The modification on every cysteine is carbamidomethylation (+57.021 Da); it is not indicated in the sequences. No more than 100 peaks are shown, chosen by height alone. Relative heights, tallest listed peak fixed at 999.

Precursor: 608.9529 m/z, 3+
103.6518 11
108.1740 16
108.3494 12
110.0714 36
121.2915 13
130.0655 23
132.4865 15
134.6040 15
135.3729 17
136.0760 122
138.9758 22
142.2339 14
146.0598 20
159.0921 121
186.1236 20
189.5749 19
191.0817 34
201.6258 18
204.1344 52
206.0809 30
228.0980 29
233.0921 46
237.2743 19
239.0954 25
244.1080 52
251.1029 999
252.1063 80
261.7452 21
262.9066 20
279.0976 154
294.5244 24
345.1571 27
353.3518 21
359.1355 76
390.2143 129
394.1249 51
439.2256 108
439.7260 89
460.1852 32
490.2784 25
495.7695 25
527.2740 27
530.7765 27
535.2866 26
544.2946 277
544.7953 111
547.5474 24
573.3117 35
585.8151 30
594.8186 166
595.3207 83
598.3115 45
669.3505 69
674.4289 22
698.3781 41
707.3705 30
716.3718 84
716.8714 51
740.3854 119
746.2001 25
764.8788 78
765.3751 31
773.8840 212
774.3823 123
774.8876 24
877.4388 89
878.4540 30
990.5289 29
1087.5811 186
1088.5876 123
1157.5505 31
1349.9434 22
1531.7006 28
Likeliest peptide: DYDGWTPLHAAAHWGK
Conf.: 99%
Elemental formula: C85H113N23O23
Monoisotopic mass: 1823.8380 Da
Error: -0.6 ppm
Intensity explained: 84%
Cleavages seen: 12 of 15
Protein: Protein phosphatase 1 regulatory subunit 12A (PPP1R12A, O14974)
Residues: 229-244
Taxon: Homo sapiens
Measured neutral mass: 1823.837 Da
Explained peaks: {"110.0714": "H immonium", "136.0760": "Y immonium", "159.0921": "W immonium", "186.1236": "y2-H2O", "204.1344": "y2", "244.1080": "int(GW)", "251.1029": "a2", "252.1063": "a2 M+1", "279.0976": "b2", "345.1571": "int(GWT)", "359.1355": "int(DGW)", "390.2143": "y3", "394.1249": "b3", "439.2256": "y8 2+", "439.7260": "y8 2+ M+1", "460.1852": "int(DGWT)", "490.2784": "int(PLHAA)", "495.7695": "y9 2+", "527.2740": "y4", "544.2946": "y10 2+", "544.7953": "y10 2+ M+1", "585.8151": "y11-H2O 2+", "594.8186": "y11 2+", "595.3207": "y11 2+ M+1", "598.3115": "y5", "669.3505": "y6", "707.3705": "y13-H2O 2+", "716.3718": "y13 2+", "716.8714": "y13 2+ M+1", "740.3854": "y7", "764.8788": "y14-H2O 2+", "765.3751": "y14-H2O 2+ M+1", "773.8840": "y14 2+", "774.3823": "y14 2+ M+1", "774.8876": "y14 2+ M+2", "877.4388": "y8", "990.5289": "y9", "1087.5811": "y10", "1088.5876": "y10 M+1"}

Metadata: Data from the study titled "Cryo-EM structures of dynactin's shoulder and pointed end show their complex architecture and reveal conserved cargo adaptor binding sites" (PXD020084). Sampled organism(s): Homo sapiens. Recorded for this sample: run type: fraction series; material: purified dynactin complex from brain; treatment: BS3 crosslinking; dose: 1.5 mM BS3; time: 2 hours crosslinking at 4 °C; extract: strong cation exchange crosslink enrichment; fraction: SCX fractions 20-21. Digestion of the proteins employed trypsin. The mass spectrometer used for acquisition was Orbitrap Fusion Lumos.